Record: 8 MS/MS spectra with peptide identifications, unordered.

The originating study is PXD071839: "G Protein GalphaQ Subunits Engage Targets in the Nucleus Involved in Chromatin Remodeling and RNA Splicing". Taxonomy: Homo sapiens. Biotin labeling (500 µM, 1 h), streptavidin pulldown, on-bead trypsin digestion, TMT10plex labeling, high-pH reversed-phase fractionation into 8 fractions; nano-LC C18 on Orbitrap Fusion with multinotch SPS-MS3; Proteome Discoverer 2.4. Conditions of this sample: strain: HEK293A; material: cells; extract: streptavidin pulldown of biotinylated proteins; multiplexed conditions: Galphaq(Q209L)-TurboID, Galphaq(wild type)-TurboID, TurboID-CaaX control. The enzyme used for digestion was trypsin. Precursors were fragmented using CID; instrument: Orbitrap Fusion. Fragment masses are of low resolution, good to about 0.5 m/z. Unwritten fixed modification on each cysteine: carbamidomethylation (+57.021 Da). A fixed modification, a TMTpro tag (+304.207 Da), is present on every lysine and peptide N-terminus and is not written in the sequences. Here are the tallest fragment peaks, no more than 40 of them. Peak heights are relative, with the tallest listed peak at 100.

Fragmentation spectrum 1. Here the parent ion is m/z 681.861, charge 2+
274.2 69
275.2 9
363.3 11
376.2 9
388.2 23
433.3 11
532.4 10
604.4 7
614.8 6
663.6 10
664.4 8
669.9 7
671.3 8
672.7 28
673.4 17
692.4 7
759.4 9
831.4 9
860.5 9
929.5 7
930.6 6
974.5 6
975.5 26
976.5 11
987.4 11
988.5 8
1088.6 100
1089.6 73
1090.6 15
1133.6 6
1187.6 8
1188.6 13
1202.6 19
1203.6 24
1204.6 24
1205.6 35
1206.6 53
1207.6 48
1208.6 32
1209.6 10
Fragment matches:
274.2,y2
388.2,y3
671.3,y6
831.4,y7
987.4,y9
376.2,b1
433.3,b2
532.4,b3
692.4,b4
860.5,b6
975.5,b7
1188.6,b9
672.7,p-H2O++
976.5,b7 M+1
988.5,y9 M+1
Candidates:
  AGVCPADNVR, secure
Elemental formula: C50[13C]7H96N16[15N]2O18S
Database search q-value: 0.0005
Residues whose order the peaks leave open: P5-A6

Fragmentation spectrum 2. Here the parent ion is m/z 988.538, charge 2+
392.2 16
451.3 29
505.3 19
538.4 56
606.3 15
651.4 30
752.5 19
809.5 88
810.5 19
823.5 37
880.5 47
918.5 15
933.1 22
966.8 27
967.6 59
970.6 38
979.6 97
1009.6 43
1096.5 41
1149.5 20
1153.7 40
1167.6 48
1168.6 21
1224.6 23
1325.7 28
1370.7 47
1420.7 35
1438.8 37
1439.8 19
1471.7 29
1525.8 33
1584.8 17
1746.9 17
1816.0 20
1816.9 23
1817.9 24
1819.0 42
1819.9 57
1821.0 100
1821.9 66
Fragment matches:
451.3,y1
538.4,y2
651.4,y3
752.5,y4
809.5,y5
880.5,y6
967.6,y7
1153.7,y8
1370.7,y10
1471.7,y11
1584.8,y12
392.2,b1
505.3,b2
606.3,b3
823.5,b5
1009.6,b6
1096.5,b7
1167.6,b8
1224.6,b9
1325.7,b10
1438.8,b11
1525.8,b12
1149.5,b8-H2O
1420.7,b11-H2O
979.6,p-H2O++
810.5,y5 M+1
1168.6,b8 M+1
1439.8,b11 M+1
Candidates:
  SLTGCWSAGTISK, secure
Elemental formula: C74[13C]14H144N18[15N]4O26S
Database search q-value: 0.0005
Residues whose order the peaks leave open: G4-C5

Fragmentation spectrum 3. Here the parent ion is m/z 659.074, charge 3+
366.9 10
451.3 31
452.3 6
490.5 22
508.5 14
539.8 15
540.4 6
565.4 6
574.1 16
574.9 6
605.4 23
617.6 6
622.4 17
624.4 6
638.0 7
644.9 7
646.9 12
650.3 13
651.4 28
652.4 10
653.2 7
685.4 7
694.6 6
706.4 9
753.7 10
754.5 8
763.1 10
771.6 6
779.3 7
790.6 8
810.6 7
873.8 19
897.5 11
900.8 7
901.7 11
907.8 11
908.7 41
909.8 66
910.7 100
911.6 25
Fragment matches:
451.3,y1
651.4,y3
897.5,y5
779.3,y8++
539.8,b4++
605.4,b5++
706.4,b7++
763.1,b8++
490.5,b3++ or y6-NH3++
452.3,y1 M+1
652.4,y3 M+1
Candidates:
  LKEVMDSLK, secure
Elemental formula: C70[13C]21H158N14[15N]6O24S
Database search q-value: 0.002
Residues whose order the peaks leave open: K2-V4

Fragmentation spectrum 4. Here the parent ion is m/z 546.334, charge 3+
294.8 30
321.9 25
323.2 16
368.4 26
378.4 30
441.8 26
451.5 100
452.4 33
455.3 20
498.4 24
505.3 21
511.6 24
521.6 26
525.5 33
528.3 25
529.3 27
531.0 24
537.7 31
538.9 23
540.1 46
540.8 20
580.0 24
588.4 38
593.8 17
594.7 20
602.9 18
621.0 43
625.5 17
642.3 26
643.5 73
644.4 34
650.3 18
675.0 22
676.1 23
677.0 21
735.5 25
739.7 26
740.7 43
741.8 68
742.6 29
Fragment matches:
451.5,y1
588.4,y2
735.5,y3
368.4,y3++
441.8,y4++
498.4,y5++
505.3,b2
642.3,b3
321.9,b3++
525.5,b6++
378.4,b4++ or y6+++
452.4,y1 M+1
Candidates:
  ISHLFFHK, secure
Elemental formula: C67[13C]14H123N15[15N]4O16
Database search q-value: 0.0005
Residues whose order the peaks leave open: I1-S2

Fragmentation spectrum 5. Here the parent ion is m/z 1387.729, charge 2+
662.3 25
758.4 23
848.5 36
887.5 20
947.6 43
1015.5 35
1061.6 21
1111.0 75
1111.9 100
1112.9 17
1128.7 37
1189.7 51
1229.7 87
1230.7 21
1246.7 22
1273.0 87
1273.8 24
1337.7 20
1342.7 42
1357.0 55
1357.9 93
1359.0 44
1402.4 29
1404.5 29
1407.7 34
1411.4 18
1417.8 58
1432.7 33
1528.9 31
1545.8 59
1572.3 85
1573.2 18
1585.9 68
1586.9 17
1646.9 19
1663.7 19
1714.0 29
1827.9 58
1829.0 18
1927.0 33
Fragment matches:
758.4,y7
887.5,y8
1015.5,y9
1128.7,y10
1229.7,y11
1342.7,y12
1528.9,y13
1585.9,y14
1714.0,y15
1827.9,y16
1927.0,y17
662.3,b3
848.5,b5
947.6,b6
1061.6,b7
1189.7,b8
1246.7,b9
1432.7,b10
1545.8,b11
1646.9,b12
1230.7,y11 M+1
1586.9,y14 M+1
1829.0,y16 M+1
Candidates:
  VEESVVNQGWITLQEAGINLDR, secure
Elemental formula: C115[13C]7H197N31[15N]2O40
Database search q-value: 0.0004
Residues whose order the peaks leave open: V1-E3, S4-V5, A16-R22

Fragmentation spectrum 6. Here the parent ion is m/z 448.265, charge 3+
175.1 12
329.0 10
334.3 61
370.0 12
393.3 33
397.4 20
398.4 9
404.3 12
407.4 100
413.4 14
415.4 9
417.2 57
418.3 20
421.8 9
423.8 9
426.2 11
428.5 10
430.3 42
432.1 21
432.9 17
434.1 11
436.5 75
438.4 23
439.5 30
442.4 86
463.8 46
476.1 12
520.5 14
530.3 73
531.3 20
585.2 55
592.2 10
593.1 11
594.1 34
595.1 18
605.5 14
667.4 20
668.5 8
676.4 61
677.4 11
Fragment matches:
175.1,y1
417.2,y3
530.3,y4
667.4,y5
334.3,y5++
370.0,y6++
413.4,y7++
404.3,b1
605.5,b4
676.4,b5
407.4,b6++
463.8,b7++
520.5,b8++
585.2,b9++
418.3,y3 M+1
531.3,y4 M+1
668.5,y5 M+1
677.4,b5 M+1
Candidates:
  VGGSAHLLER, secure
Elemental formula: C52[13C]7H100N16[15N]2O17
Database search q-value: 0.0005
Residues whose order the peaks leave open: none

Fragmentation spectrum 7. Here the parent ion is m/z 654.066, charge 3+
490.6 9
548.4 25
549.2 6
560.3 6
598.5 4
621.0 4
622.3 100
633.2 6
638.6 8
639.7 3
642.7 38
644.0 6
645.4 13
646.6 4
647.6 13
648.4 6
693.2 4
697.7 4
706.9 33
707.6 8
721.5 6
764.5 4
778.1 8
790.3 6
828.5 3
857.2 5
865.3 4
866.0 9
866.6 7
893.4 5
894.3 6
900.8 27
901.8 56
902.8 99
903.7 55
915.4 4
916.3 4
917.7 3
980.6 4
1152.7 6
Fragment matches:
548.4,y2
721.5,y8++
778.1,y9++
764.5,b5
706.9,b8++
549.2,y2 M+1
Candidates:
  TLSSASEKPK, probable
Elemental formula: C68[13C]21H153N15[15N]6O26
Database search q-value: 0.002
Residues whose order the peaks leave open: S3-A5, S6-K8, P9-K10

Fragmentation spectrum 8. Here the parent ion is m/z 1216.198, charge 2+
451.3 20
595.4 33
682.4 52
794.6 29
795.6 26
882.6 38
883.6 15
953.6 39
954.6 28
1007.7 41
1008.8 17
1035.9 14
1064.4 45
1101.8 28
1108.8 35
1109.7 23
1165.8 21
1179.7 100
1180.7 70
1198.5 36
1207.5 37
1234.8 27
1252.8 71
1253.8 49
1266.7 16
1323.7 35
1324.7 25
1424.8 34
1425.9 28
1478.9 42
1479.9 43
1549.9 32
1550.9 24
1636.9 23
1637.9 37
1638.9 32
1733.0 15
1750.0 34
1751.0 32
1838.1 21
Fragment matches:
451.3,y1
595.4,y3
682.4,y4
882.6,y6
953.6,y7
1179.7,y9
1266.7,y10
1323.7,y11
1424.8,y12
1637.9,y15
1035.9,y16++
794.6,b2
1007.7,b5
1108.8,b6
1165.8,b7
1252.8,b8
1478.9,b10
1549.9,b11
1636.9,b12
1750.0,b13
1234.8,b8-H2O
1733.0,b13-NH3
1207.5,p-H2O++
883.6,y6 M+1
954.6,y7 M+1
1008.8,b5 M+1
1109.7,b6 M+1
1180.7,y9 M+1
1253.8,b8 M+1
1324.7,y11 M+1
1425.9,y12 M+1
1479.9,b10 M+1
1550.9,b11 M+1
1638.9,y15 M+1
1751.0,b13 M+1
Candidates:
  GKGGVTGSPEASISGSK, secure
Elemental formula: C86[13C]21H182N22[15N]6O34
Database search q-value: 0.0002
Residues whose order the peaks leave open: G3-V5, P9-E10, G15-S16